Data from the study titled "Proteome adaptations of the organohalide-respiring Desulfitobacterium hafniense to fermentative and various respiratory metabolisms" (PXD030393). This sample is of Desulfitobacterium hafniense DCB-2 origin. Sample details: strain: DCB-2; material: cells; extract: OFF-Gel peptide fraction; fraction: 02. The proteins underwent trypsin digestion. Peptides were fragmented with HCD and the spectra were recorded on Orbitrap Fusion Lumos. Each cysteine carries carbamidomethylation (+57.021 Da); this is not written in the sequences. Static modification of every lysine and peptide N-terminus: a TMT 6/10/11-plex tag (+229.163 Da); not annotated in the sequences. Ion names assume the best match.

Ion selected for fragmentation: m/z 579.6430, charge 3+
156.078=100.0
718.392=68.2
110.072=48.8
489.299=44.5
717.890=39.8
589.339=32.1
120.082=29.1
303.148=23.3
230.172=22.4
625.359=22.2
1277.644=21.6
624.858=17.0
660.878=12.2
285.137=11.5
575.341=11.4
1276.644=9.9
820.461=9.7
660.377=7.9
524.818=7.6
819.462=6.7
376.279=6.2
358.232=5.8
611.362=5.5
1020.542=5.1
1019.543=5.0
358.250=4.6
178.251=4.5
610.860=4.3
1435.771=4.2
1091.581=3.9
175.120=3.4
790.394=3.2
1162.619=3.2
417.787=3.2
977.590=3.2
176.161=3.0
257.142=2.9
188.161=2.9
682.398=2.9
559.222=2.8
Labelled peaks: y_1 156.078, b_9^2 isotope 718.392, immonium H 110.072, b_4^2 489.299, b_9^2 717.890, b_6^2 589.339, immonium F 120.082, y_2 303.148, tag ion 230.172, b_7^2 isotope 625.359, b_7^2 624.858, b_8^2 isotope 660.878, y_2-18 285.137, b_8^2 660.377, b_5^2 524.818, b_1 358.232, b_2^2 358.250, b_4 977.590
Proposed sequence: QKFDAEAADFH, probability 0.99
Modified residues: only the fixed ones
Elemental formula: C73[13C]8H119N17[15N]2O23
Calculated monoisotopic mass: 1735.8935 Da
Mass error: +7.8 ppm
Explained intensity: 80%
Bond coverage: 9 of 10
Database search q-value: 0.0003
From protein: YlqD protein (Dhaf_0734, B8FW12)
Specificity: one end was not made by the enzyme